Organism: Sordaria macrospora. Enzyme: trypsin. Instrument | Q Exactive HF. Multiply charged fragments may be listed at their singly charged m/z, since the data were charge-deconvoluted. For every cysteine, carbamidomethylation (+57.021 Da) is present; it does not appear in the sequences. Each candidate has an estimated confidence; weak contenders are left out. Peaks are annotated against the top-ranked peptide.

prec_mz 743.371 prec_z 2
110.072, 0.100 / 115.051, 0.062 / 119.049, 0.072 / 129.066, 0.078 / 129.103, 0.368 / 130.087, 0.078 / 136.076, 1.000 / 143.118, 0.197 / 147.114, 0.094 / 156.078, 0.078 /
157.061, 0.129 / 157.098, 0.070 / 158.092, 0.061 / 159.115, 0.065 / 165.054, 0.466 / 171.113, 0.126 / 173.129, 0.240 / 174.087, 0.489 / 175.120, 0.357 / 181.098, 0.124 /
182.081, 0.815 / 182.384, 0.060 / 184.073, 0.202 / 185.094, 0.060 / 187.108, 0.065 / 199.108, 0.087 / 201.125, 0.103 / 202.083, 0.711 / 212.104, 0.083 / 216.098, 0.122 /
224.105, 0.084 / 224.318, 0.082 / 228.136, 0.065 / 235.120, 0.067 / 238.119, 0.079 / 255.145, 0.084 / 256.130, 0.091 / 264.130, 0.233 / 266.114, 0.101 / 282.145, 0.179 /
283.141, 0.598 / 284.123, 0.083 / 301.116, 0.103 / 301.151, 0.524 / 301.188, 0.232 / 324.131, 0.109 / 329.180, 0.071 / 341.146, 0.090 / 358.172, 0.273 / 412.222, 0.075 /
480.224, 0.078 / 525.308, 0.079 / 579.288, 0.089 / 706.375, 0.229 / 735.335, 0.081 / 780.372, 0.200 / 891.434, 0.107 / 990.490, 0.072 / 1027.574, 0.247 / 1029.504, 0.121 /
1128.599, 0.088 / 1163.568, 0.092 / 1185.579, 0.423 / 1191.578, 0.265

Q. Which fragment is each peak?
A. y1+ +Y 182.081, y7+ 706.375, y10+ +GEH 1029.504, y12+ +GV 1185.579, b2+ +NS 202.083, b3+ +V 301.151, b4+ +G 358.172, b8+ 780.372, b13+ 1191.578, b2-H2O+ 184.073, b3-H2O+ 283.141, b3-NH3+ 284.123, b4-NH3+ 341.146, a2+ 174.087, GG internal 115.051, VG-CO internal 129.103, GI-CO internal 143.118, VG internal 157.098, SV-CO internal 159.115, GI internal 171.113, VT-CO internal 173.129, SV internal 187.108, VT internal 201.125, TGG internal 216.098, GGI internal 228.136, HP internal 235.120, GEH internal 324.131, TGGI internal 329.180, PVTGG internal 412.222, immonium H 110.072, immonium Y 136.076

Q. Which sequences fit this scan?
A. NSVGVGEHPVTGGIY, probability 0.99

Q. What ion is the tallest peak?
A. Ion: immonium Y. m/z: 136.076. Corresponds to the immonium ion of tyrosine.

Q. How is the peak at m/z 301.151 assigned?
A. m/z 301.151 = b3+; the first 3 residues (NSV), charge 1+.

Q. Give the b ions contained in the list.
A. b2, b3, b4, b8 and b13.

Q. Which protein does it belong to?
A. Pyrroloquinoline quinone-dependent pyranose dehydrogenase beta-propeller domain-containing protein (SMACR_09305, A0A8S8ZWW0), residues 217 to 231.